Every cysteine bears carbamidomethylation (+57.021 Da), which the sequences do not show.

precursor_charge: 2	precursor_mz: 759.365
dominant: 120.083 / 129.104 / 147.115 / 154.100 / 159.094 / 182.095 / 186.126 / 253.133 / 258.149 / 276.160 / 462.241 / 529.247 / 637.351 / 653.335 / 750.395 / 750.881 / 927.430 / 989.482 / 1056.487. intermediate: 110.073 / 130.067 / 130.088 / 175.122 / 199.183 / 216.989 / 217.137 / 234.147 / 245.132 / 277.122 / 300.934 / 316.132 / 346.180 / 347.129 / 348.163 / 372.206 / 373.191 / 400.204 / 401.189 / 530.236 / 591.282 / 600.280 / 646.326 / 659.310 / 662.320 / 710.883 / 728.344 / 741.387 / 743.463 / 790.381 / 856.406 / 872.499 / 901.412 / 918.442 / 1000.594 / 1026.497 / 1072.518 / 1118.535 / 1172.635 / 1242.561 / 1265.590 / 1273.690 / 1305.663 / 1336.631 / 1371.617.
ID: no reliable match

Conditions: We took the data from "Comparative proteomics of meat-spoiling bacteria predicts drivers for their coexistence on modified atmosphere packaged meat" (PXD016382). Conditions of this sample: material: bacterial cells; medium: meat simulation medium; time: exponential growth phase. For digestion, trypsin was used. Instrument: Q Exactive HF-X; fragmentation: HCD.